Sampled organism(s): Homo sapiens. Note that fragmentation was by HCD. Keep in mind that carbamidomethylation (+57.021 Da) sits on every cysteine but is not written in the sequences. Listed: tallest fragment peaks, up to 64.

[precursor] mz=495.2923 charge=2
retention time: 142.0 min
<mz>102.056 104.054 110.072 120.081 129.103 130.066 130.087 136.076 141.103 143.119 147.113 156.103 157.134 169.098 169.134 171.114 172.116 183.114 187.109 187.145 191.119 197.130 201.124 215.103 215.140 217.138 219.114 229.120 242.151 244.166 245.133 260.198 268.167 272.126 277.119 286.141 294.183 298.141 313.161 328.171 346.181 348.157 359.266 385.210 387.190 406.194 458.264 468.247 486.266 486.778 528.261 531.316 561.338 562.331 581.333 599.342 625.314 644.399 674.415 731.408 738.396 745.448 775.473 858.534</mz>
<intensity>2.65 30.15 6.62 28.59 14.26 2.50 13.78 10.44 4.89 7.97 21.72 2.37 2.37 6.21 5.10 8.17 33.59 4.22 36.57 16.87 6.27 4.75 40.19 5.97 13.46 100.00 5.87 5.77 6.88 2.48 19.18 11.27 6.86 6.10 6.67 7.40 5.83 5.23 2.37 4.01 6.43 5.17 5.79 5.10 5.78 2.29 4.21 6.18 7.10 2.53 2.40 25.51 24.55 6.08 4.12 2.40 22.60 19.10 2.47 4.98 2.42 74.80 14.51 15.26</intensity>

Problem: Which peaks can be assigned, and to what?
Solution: y1+ 147.113, y2+ 260.198, y3+ 359.266, y5+ 531.316, y6+ 644.399, y7+ 745.448, y8+ 858.534, b2+ 245.133, b3+ 346.181, y1-H2O+ 129.103, y1-NH3+ 130.087, b3-H2O+ 328.171, a2+ 217.138, precursor-NH3++ 486.778, internal IG-CO 143.119, internal IG 171.114, internal DV-CO 187.109, internal LT-CO 187.145, internal LT-H2O 197.130, internal DV 215.103, internal LT 215.140, internal GDV 272.126, internal IGD 286.141, internal IGDV 385.210, internal TIGD 387.190, Imm-M 104.054

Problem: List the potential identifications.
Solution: MLTIGDVIK (confident, 99%)

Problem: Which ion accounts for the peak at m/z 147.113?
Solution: m/z 147.113 is labelled y1+, which refers to the last residue (K), charge 1+.

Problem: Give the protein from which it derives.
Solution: Elongator complex protein 3 (ELP3, Q9H9T3), residues 16 to 24.

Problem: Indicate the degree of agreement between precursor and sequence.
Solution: The computed m/z is 495.2886; the error is therefore +7.4 ppm.

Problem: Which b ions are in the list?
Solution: b2 and b3.